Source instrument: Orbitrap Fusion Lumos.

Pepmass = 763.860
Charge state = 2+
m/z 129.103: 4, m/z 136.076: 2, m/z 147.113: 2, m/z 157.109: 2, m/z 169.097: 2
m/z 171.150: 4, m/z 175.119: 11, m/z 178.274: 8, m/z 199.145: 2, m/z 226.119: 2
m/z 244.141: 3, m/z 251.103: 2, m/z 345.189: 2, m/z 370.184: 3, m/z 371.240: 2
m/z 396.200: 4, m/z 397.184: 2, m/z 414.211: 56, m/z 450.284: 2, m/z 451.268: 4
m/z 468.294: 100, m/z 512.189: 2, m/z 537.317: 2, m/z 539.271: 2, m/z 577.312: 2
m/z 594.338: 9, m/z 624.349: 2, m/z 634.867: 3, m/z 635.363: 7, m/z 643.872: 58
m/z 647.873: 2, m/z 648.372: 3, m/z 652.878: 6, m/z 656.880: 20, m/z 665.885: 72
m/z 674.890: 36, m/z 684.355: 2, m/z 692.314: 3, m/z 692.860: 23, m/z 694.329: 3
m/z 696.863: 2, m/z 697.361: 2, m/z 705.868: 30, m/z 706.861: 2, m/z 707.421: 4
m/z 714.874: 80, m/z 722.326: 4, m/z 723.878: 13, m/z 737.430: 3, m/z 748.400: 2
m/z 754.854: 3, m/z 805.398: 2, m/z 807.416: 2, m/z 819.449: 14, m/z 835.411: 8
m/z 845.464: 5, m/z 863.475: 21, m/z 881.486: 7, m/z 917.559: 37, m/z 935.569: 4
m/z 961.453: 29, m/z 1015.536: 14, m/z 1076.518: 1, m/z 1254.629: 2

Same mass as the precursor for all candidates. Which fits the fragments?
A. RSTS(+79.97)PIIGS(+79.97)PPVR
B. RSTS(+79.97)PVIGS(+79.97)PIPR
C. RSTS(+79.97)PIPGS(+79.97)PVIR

Candidate A.

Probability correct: 99%
Ion assignments: y(1)-H2O 157.11, y(1) 175.12, b(2) 244.14, b(3) 345.19, y(3) 371.24, b(4)-H3PO4 414.21, y(4)-H2O 450.28, y(4)-NH3 451.27, y(4) 468.29, b(4) 512.19, y(5)-H3PO4 537.32, y(6)-H3PO4 594.34, b(6)-H3PO4 624.35, y(6) 692.31, a(6) 694.33, y(7)-H3PO4 707.42, prec-H3PO4++ 714.87, b(6) 722.33, b(7)-H3PO4 737.43, prec-H2O++ 754.85, y(7) 805.40, a(7) 807.42, b(7) 835.41, y(9)-H3PO4 917.56, b(9)-H3PO4 961.45, y(9) 1015.54, b(12)-H3PO4 1254.63